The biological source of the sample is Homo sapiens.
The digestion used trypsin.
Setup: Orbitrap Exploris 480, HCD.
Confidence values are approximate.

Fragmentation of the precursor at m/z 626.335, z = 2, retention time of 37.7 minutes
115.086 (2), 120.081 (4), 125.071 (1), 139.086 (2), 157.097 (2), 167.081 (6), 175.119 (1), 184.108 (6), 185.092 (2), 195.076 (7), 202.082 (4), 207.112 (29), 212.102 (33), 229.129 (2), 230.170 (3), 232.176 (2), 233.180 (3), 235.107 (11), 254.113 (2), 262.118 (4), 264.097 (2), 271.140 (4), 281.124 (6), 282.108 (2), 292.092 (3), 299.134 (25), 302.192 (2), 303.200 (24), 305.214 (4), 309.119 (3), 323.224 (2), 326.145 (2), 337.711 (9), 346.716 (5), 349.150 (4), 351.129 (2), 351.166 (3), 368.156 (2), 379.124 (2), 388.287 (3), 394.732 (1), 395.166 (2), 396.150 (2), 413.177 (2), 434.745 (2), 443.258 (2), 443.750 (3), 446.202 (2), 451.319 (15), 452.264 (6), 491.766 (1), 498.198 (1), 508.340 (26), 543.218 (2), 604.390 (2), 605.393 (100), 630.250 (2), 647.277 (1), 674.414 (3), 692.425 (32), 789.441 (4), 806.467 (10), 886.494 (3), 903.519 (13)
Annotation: y1 = 451.319, y2 = 508.340, y3 = 605.393, y4 = 692.425, y4^2 = 346.716, y5 = 806.467, y6 = 903.519, y6^2 = 452.264, b2 = 235.107, b3 = 349.150, b4 = 446.202, b6 = 647.277, y4-H2O = 674.414, y4-H2O^2 = 337.711, y5-NH3 = 789.441, y5-H2O^2 = 394.732, y6-NH3 = 886.494, y6-H2O^2 = 443.258, y6-NH3^2 = 443.750, b5-NH3 = 543.218, b6-NH3 = 630.250, a2 = 207.112, SP-CO internal = 157.097, SP-H2O internal = 167.081, NP-CO internal = 184.108, SP internal = 185.092, NS internal = 202.082, NP internal = 212.102, FN internal = 262.118, PNS-H2O internal = 281.124, PNS internal = 299.134, NPN internal = 326.145, NPNS internal = 413.177, imm F = 120.081, tag ion = 305.214
Top candidate: SFNPNSPGK(+304.21)
Confidence: 0.99
Elemental formula: C49[13C]7H87N13[15N]2O17 | Calculated monoisotopic mass: 1250.6580 Da | Explained intensity: 81% | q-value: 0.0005 | Precursor neutral mass: 1250.655 Da | Order not fixed by the main ion series: S1-F2